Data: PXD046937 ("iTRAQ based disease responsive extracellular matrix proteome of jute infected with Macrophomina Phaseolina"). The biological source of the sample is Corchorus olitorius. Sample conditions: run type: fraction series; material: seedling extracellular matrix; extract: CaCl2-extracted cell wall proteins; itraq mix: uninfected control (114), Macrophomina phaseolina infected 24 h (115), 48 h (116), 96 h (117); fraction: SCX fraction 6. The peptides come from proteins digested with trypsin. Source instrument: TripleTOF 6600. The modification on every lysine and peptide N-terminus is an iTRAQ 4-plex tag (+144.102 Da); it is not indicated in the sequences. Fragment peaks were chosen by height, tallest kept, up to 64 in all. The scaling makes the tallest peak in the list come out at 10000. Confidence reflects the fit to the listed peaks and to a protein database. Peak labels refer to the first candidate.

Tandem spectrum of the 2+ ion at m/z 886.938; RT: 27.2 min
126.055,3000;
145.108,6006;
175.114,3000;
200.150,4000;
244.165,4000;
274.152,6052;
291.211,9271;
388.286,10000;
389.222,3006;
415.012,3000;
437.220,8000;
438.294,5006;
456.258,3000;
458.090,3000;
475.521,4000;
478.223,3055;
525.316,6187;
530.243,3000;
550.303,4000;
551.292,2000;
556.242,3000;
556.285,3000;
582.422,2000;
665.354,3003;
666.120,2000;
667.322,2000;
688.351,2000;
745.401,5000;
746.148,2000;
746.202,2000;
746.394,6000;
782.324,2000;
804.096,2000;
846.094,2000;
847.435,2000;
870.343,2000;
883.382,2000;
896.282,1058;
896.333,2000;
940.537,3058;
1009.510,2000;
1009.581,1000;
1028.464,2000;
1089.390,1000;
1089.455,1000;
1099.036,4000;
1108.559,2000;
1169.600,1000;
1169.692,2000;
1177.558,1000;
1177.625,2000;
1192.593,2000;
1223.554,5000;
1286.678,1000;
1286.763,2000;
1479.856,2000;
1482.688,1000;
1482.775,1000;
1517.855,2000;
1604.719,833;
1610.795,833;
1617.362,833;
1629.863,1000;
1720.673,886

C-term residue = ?
That is lysine (K).

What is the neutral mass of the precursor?
M = (m/z − 1.00728) × 2 = 1771.861 Da.

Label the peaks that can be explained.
[(145.108, "cleaved tag"), (274.152, "b1"), (291.211, "y1"), (437.220, "b2"), (438.294, "y2"), (525.316, "y3"), (550.303, "b3"), (745.401, "y5"), (1028.464, "b7"), (1108.559, "y8"), (1223.554, "y9"), (1482.688, "b11")]

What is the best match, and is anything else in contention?
EYIDTFDGYSFK, probability 0.99

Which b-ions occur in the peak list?
b1, b2, b3, b7 and b11.

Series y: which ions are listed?
y1, y2, y3, y5, y8 and y9.